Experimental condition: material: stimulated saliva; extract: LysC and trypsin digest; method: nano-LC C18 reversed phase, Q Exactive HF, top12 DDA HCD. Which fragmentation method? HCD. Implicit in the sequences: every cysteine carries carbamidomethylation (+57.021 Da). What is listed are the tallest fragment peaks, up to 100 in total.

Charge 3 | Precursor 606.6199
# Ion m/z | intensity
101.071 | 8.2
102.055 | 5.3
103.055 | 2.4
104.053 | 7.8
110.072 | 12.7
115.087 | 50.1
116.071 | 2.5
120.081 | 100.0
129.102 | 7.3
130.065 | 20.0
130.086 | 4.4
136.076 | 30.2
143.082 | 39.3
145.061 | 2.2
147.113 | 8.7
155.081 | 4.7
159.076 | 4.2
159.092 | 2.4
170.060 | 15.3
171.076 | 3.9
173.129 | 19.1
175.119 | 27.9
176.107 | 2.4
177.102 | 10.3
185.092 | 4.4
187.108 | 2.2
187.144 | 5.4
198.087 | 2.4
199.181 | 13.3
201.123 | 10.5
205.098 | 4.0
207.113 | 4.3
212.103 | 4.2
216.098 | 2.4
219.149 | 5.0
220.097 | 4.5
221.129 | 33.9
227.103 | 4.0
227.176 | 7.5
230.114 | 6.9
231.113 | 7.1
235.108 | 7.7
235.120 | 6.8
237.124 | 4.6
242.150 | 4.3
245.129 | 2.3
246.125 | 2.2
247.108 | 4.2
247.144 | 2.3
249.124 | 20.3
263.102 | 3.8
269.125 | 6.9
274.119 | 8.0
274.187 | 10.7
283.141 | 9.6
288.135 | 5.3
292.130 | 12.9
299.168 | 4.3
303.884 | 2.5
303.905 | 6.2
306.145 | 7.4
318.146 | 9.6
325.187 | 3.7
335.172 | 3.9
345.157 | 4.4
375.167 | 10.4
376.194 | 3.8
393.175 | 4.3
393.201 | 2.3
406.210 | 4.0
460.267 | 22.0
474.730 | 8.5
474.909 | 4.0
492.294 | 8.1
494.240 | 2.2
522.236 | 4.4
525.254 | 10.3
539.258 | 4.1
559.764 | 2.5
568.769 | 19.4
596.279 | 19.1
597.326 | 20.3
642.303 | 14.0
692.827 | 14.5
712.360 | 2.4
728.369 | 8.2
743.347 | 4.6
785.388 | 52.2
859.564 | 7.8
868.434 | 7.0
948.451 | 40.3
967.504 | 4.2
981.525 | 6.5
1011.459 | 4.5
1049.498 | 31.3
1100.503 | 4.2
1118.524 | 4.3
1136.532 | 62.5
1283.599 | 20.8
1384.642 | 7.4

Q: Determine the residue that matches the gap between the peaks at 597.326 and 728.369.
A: The difference is 131.043, which corresponds to methionine (M), residue mass 131.040.

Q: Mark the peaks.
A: 175.12 = y1 | 274.19 = y2 | 460.27 = y3 | 597.33 = y4 | 299.17 = y4²⁺ | 728.37 = y5 | 1049.50 = y8 | 525.25 = y8²⁺ | 1136.53 = y9 | 568.77 = y9²⁺ | 1283.60 = y10 | 642.30 = y10²⁺ | 1384.64 = y11 | 692.83 = y11²⁺ | 143.08 = b2 | 230.11 = b3 | 1118.52 = y9-H2O | 559.76 = y9-H2O²⁺ | 212.10 = b3-H2O | 269.13 = b4-H2O | 115.09 = a2 | 145.06 = SG internal | 159.08 = AS internal | 177.10 = GF-CO internal | 198.09 = ASG-H2O internal | 205.10 = GF internal | 207.11 = FS-CO internal | 216.10 = ASG internal | 221.13 = FT-CO internal | 231.11 = FT-H2O internal | 235.11 = FS internal | 249.12 = FT internal | 274.12 = SGF-H2O internal | 288.14 = GFT-H2O internal | 292.13 = SGF internal | 306.15 = GFT internal | 393.18 = SGFT internal | 104.05 = immonium M | 110.07 = immonium H | 120.08 = immonium F | 136.08 = immonium Y | 159.09 = immonium W

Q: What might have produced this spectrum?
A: AASGFTFSSYAMHWVR
Probability: 99%
Could also be: none close

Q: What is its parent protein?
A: Immunoglobulin heavy variable 3-30-3 (IGHV3-30-3, P0DP02), residues 42 to 57; the same sequence is also encoded elsewhere (other genes: 1).

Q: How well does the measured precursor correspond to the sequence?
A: The expected m/z is 606.6191, making the error +1.3 ppm.